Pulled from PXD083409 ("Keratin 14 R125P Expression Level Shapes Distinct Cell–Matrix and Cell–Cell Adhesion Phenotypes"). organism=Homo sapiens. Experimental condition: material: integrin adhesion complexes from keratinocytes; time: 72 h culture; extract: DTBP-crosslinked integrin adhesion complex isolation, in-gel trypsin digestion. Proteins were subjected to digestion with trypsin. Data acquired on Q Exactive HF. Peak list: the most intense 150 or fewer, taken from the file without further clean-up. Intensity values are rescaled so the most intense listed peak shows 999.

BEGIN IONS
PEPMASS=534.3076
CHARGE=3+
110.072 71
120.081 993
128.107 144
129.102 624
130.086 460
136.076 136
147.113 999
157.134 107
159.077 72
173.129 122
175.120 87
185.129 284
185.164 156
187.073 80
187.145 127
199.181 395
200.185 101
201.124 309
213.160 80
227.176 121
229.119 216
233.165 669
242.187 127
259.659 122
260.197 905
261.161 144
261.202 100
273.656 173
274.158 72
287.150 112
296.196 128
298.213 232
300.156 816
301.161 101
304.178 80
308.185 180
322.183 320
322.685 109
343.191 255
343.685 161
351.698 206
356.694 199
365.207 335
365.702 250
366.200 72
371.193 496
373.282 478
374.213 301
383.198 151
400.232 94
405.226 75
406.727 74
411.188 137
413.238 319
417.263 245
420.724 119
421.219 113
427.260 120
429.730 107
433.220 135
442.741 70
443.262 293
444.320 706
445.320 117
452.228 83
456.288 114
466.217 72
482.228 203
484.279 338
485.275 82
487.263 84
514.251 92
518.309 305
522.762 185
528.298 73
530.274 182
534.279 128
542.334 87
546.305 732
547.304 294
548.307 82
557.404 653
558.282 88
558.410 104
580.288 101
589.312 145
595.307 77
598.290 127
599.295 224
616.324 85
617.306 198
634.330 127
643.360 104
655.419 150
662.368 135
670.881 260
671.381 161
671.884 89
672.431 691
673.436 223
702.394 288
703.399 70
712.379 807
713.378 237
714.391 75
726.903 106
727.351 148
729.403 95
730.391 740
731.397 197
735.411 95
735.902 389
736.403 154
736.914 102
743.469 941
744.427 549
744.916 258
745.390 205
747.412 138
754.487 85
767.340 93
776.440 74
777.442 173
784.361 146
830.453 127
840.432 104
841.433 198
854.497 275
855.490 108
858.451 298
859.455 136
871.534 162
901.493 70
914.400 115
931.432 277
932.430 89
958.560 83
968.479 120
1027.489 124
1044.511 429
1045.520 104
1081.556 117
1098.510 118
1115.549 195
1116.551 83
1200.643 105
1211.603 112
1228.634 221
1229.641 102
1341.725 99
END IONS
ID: MVQKKN(+0.98)AGAALDLLK
Confidence: 35%
Alternative assignments: MVQKKN(+0.98)AAGALDLLK [25%]
Measured neutral mass: 1599.901 Da
What each peak is, taking the likeliest candidate:
m/z 129.10: y1-H2O
m/z 130.09: y1-NH3
m/z 147.11: y1
m/z 187.15: y3++
m/z 242.19: y2-H2O
m/z 260.20: y2
m/z 261.20: y2 isotope
m/z 300.16: internal-ALD
m/z 301.16: internal-ALD isotope
m/z 308.19: b5++
m/z 356.69: b6-H2O++
m/z 365.70: b6++
m/z 366.20: b6++ isotope
m/z 371.19: internal-AALD
m/z 373.28: y3
m/z 413.24: internal-ALDL
m/z 420.72: b8-H2O++
m/z 421.22: b8-NH3++
m/z 427.26: y9-H2O++
m/z 429.73: b8++
m/z 443.26: internal-KKN(+0.98)A
m/z 662.37: b13-H2O++
m/z 672.43: y6
m/z 673.44: y6 isotope
m/z 702.39: a6
m/z 703.40: a6 isotope
m/z 712.38: b6-H2O
m/z 713.38: b6-H2O isotope
m/z 730.39: b6
m/z 731.40: b6 isotope
m/z 743.47: y7
m/z 830.45: a8
m/z 840.43: b8-H2O
m/z 841.43: b8-NH3
m/z 854.50: y9-NH3
m/z 858.45: b8
m/z 859.46: b8 isotope
m/z 871.53: y9
m/z 1200.64: a12
m/z 1211.60: b12-NH3
m/z 1228.63: b12
m/z 1229.64: b12 isotope
m/z 1341.73: b13